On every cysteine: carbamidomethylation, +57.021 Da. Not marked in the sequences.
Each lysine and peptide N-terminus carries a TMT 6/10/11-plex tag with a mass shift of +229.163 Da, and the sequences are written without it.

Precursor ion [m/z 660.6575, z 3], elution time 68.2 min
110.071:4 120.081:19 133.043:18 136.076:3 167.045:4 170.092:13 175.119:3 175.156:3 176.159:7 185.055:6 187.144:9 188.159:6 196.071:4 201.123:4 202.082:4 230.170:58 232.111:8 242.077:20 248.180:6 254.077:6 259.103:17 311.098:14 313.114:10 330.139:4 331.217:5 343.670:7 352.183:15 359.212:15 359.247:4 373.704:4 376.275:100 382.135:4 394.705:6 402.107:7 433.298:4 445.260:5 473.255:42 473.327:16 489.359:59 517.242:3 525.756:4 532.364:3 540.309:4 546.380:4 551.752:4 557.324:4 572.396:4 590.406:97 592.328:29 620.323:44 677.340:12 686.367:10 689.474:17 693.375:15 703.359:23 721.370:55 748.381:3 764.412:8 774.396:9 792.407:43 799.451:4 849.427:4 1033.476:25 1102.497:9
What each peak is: {"y1 +K": 376.275, "y2 +L": 489.359, "y3 +T": 590.406, "y4 +V": 689.474, "b1 +E": 359.212, "b2 +N": 473.255, "b3 +F": 620.323, "b4 +T": 721.370, "b5 +A": 792.407, "b6 +G": 849.427, "y1-17": 359.247, "y3-18": 572.396, "b4-18": 703.359, "b5-18": 774.396, "b8-98": 1033.476, "a1": 331.217, "a2": 445.260, "a3": 592.328, "a4": 693.375, "a5": 764.412, "int(VT)": 201.123, "imm F": 120.081, "imm C(cam)": 133.043, "intact tag": 230.170}
Top hit: ENFTAGS(ph)DCVTLK
Posterior probability: 99%
Not ruled out: none found
Chemical formula: C76[13C]8H137N18[15N]2O30PS; Precursor error: +1.5 ppm; Bonds covered: 10 of 12; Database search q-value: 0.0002; From protein: Protein FAM110C (FAM110C, Q1W6H9); Position in protein: 235-247; Protein's organism: Homo sapiens; Neutral mass: 1978.951 Da; Order not shown by the fragments: S7-C9

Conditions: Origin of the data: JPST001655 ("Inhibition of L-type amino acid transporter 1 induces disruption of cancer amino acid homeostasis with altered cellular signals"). Sample from Homo sapiens. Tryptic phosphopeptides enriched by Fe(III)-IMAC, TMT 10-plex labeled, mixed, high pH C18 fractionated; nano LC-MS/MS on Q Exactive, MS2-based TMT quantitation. Sample conditions: material: biliary tract cancer cells; strain: KKU-213; time: 30 min; extract: Fe(III)-IMAC phosphopeptide enrichment. The enzyme used for digestion was trypsin. Data were collected on Q Exactive.